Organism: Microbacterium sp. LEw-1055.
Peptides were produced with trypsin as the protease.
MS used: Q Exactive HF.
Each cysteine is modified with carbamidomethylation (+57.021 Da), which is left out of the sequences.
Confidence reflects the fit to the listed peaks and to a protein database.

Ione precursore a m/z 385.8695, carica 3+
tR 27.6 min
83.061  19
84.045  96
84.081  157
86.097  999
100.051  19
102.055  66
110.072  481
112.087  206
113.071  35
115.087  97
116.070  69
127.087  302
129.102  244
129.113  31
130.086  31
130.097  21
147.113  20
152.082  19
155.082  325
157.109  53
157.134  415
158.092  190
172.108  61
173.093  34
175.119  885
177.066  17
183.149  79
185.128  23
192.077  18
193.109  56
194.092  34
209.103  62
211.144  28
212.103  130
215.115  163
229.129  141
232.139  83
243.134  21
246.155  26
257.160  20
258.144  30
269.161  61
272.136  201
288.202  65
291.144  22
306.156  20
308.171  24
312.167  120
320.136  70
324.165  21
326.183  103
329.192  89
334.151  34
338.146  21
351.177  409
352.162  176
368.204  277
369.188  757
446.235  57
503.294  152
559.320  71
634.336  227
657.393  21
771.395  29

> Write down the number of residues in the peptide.
The peptide has 10 residues.

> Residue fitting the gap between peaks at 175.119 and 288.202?
Observed difference: 113.083. Matching residue: leucine or isoleucine (L/I). Residue mass: 113.084.

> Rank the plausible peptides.
AIEAHMTNLR (confidence 99%)

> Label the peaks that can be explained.
175.119 [y1 +R] | 288.202 [y2 +L] | 503.294 [y4 +TN] | 634.336 [y5 +M] | 771.395 [y6 +H] | 185.128 [b2 +AI] | 157.109 [y1-H2O] | 158.092 [y1-NH3] | 157.134 [a2] | 320.136 [int EAH-H2O] | 338.146 [int EAH] | 84.045 [Imm-E-H2O] | 86.097 [Imm-L/I] | 102.055 [Imm-E] | 110.072 [Imm-H] | 112.087 [Imm-R-NH3] | 129.113 [Imm-R]

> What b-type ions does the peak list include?
b2.

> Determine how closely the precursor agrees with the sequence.
The theoretical m/z is 385.8695, which gives an error of 0.0 ppm.

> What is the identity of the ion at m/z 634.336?
m/z 634.336 corresponds to y5, i.e. the last 5 residues (MTNLR), charge 1+.

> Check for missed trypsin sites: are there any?
None.